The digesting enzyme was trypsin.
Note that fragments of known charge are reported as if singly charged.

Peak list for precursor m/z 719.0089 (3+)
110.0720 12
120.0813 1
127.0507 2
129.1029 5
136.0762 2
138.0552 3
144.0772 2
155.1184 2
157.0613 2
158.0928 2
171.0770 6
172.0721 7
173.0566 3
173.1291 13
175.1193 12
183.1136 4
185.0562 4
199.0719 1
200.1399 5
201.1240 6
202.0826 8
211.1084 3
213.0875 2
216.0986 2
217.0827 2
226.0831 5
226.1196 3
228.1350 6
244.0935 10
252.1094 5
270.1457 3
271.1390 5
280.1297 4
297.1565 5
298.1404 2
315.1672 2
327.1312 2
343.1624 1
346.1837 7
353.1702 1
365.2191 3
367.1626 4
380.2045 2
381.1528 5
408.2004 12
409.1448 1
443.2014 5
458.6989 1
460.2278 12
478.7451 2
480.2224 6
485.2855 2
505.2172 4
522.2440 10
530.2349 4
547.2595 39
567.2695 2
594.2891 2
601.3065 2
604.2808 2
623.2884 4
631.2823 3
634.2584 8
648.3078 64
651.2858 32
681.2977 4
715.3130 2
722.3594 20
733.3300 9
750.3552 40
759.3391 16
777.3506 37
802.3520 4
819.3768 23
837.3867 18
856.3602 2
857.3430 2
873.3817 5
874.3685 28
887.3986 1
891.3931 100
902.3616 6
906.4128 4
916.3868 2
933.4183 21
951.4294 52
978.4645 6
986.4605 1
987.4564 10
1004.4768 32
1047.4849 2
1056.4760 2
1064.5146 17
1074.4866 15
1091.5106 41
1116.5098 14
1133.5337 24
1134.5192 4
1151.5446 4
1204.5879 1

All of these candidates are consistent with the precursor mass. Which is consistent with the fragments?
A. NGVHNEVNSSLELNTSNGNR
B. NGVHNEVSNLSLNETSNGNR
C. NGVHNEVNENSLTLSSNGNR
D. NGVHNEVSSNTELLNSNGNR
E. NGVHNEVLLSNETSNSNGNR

Choice B, NGVHNEVSNLSLNETSNGNR. Count the b and y ions that match: 15 for A, 20 for B, 10 for C, 11 for D and 10 for E.

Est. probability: 99%
Interpreted peaks: 175.1193 y1+ | 346.1837 y3+ | 460.2278 y4+ | 547.2595 y5+ | 648.3078 y6+ | 777.3506 y7+ | 891.3931 y8+ | 1004.4768 y9+ | 1091.5106 y10+ | 1204.5879 y11+ | 172.0721 b2+ | 271.1390 b3+ | 408.2004 b4+ | 522.2440 b5+ | 651.2858 b6+ | 750.3552 b7+ | 837.3867 b8+ | 951.4294 b9+ | 1064.5146 b10+ | 1151.5446 b11+ | 158.0928 y1-NH3+ | 443.2014 y4-NH3+ | 530.2349 y5-NH3+ | 631.2823 y6-NH3+ | 759.3391 y7-H2O+ | 873.3817 y8-H2O+ | 874.3685 y8-NH3+ | 986.4605 y9-H2O+ | 987.4564 y9-NH3+ | 1074.4866 y10-NH3+ | 594.2891 y11-NH3++ | 505.2172 b5-NH3+ | 634.2584 b6-NH3+ | 733.3300 b7-NH3+ | 819.3768 b8-H2O+ | 933.4183 b9-H2O+ | 1047.4849 b10-NH3+ | 1133.5337 b11-H2O+ | 1134.5192 b11-NH3+ | 567.2695 b11-H2O++ | 144.0772 a2+ | 380.2045 a4+ | 623.2884 a6+ | 722.3594 a7+ | 173.1291 internal-LS-CO | 183.1136 internal-LS-H2O | 200.1399 internal-NL-CO | 201.1240 internal-LS | 202.0826 internal-SN | 216.0986 internal-NE-CO | 226.0831 internal-NE-H2O | 228.1350 internal-NL | 244.0935 internal-NE | 252.1094 internal-HN | 297.1565 internal-SNL-H2O | 315.1672 internal-SNL | 343.1624 internal-NEV | 381.1528 internal-HNE | 480.2224 internal-VHNE | 110.0720 immonium H